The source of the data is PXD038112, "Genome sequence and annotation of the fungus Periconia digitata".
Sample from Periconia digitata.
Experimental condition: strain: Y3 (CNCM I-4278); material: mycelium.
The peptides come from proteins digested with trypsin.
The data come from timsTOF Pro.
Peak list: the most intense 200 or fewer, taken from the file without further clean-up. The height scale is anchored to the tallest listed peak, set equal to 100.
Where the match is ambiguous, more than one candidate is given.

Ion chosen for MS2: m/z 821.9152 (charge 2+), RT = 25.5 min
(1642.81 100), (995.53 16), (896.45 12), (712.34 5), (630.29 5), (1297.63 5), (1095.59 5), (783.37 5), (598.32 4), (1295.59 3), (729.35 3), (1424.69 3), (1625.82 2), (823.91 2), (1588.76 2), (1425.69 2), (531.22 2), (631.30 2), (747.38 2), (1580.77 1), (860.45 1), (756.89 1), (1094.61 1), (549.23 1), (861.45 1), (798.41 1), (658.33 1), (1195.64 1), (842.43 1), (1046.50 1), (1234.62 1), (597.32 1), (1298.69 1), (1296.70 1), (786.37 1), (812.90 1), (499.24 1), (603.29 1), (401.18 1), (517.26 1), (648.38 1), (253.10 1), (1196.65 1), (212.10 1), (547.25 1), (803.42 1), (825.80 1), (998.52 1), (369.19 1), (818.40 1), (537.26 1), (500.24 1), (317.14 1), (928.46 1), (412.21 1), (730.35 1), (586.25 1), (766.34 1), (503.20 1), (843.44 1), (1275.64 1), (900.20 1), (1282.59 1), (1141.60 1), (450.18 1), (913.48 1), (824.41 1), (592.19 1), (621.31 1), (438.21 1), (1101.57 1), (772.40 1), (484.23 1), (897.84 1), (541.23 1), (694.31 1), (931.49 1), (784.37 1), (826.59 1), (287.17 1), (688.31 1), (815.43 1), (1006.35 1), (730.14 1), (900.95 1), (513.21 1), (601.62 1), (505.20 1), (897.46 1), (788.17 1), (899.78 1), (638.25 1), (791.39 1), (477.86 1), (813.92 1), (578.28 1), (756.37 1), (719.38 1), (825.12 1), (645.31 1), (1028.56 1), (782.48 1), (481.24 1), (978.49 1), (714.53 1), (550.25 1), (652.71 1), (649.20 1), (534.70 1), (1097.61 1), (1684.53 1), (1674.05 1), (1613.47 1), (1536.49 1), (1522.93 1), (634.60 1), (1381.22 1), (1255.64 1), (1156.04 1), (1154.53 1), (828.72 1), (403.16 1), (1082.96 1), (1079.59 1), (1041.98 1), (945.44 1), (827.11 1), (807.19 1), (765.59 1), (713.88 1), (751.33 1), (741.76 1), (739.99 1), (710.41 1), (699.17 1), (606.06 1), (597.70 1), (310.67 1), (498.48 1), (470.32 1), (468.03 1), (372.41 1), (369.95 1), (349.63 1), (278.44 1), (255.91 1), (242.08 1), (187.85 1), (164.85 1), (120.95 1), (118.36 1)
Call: MSGATTVVIADIDHGR, fairly confident
Molecular formula: C68H115N21O24S
Calculated monoisotopic mass: 1641.8145 Da
Error: +0.8 ppm
Backbone bonds with an ion: 9 of 15
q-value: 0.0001
Taxon: Periconia digitata
Precursor neutral mass: 1641.816 Da
What each peak is: 484.23 is y4, 597.32 is y5, 712.34 is y6, 783.37 is y7, 896.45 is y8, 995.53 is y9, 1195.64 is y11, 598.32 is y11(2+), 1296.70 is y12, 549.23 is b6, 747.38 is b8, 860.45 is b9, 931.49 is b10, 766.34 is y7-NH3, 978.49 is y9-NH3, 531.22 is b6-H2O, 630.29 is b7-H2O, 729.35 is b8-H2O, 842.43 is b9-H2O, 913.48 is b10-H2O, 1141.60 is b12-H2O, 812.90 is precursor-H2O(2+), 730.35 is b8-H2O M+1, 843.44 is b9-H2O M+1, 861.45 is b9 M+1, 897.46 is y8 M+1, 1196.65 is y11 M+1